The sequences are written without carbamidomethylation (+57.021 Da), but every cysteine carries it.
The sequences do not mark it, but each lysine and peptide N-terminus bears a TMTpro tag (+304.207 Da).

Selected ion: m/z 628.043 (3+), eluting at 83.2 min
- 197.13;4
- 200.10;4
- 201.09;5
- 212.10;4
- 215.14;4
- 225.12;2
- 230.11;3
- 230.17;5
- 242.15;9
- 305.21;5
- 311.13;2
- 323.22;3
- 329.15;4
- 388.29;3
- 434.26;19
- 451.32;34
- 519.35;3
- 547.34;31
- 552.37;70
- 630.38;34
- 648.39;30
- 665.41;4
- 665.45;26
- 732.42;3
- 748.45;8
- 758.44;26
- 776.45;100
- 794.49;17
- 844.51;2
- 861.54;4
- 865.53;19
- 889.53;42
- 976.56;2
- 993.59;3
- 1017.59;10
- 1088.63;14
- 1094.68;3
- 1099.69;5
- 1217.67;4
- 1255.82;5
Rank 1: EITQLQAEITK - confident
Modifications: only the fixed ones; Chemical formula: C71[13C]14H146N16[15N]4O26; Monoisotopic mass: 1881.1068 Da; Matched intensity: 94%; Bond coverage: 10 of 10; Source protein: Huntingtin-associated protein 1 (Hap1, P54256); Location: 337-347; Measured neutral mass: 1881.107 Da; Stretches of unproven order: none
Peak identities: int. IT-H2O = 197.13; int. QA = 200.10; int. AE = 201.09; int. TQ-H2O = 212.10; int. IT = 215.14; int. TQ = 230.11; int. QL = 242.15; tag ion = 305.21; int. QAE-H2O = 311.13; int. QAE = 329.15; b1 = 434.26; y1 = 451.32; a2 = 519.35; b2 = 547.34; y2 = 552.37; b3-H2O = 630.38; b3 = 648.39; y3 = 665.45; a4 = 748.45; b4-H2O = 758.44; b4 = 776.45; y4 = 794.49; a5 = 861.54; y5 = 865.53; b5 = 889.53; y6-NH3 = 976.56; y6 = 993.59; b6 = 1017.59; b7 = 1088.63; b8 = 1217.67

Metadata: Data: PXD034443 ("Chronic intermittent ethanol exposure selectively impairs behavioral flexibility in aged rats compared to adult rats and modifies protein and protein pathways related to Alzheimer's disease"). Sample species: Rattus norvegicus. The sample: material: hippocampus; time: young adult (8 weeks old at start); tmt mix: ethanol gavage and water gavage rats; fraction: 1. Protein digestion was performed with trypsin. Which instrument? Q Exactive HF.